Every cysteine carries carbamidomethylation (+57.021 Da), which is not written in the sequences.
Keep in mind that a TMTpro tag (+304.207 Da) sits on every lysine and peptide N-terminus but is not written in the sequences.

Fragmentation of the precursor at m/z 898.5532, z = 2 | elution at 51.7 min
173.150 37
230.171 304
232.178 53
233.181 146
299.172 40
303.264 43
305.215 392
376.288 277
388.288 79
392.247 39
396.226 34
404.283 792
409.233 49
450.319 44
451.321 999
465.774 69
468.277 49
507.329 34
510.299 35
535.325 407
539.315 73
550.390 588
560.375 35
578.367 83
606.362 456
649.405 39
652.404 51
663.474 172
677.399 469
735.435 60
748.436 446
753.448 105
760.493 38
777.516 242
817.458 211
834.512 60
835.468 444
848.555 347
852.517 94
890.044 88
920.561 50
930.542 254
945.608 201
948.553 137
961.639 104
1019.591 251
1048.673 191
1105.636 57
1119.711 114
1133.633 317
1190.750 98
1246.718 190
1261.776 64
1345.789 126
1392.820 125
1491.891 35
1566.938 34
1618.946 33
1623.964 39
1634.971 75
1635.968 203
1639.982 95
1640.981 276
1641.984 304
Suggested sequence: VMAAASIANIVK
Chance of being right: 99%
Formula: C68[13C]14H144N16[15N]4O21S
Precursor error: +1.8 ppm
Explained intensity: 76%
Bond coverage: 11 of 11
Peptide ends: one end was not made by the enzyme
Order taken from the database: none
Identified fragments: 299.172 is IAN internal | 305.215 is tag ion | 376.288 is a_1 | 404.283 is b_1 | 451.321 is y_1 | 507.329 is a_2 | 535.325 is b_2 | 550.390 is y_2 | 578.367 is a_3 | 606.362 is b_3 | 649.405 is a_4 | 663.474 is y_3 | 677.399 is b_4 | 748.436 is b_5 | 760.493 is y_4-NH3 | 777.516 is y_4 | 817.458 is b_6-H2O | 835.468 is b_6 | 848.555 is y_5 | 890.044 is parent-NH3^2 | 920.561 is a_7 | 930.542 is b_7-H2O | 948.553 is b_7 | 961.639 is y_6 | 1019.591 is b_8 | 1048.673 is y_7 | 1105.636 is a_9 | 1119.711 is y_8 | 1133.633 is b_9 | 1190.750 is y_9 | 1246.718 is b_10 | 1261.776 is y_10 | 1345.789 is b_11 | 1392.820 is y_11

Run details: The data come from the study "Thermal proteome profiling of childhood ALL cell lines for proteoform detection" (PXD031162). Organism(s): Homo sapiens. Experimental condition: material: cells; health: childhood B cell precursor acute lymphoblastic leukemia; extract: soluble protein after heat treatment; fraction: 56. Enzyme used for proteolysis: trypsin. Instrument used: Q Exactive HF. Fragmentation used: HCD.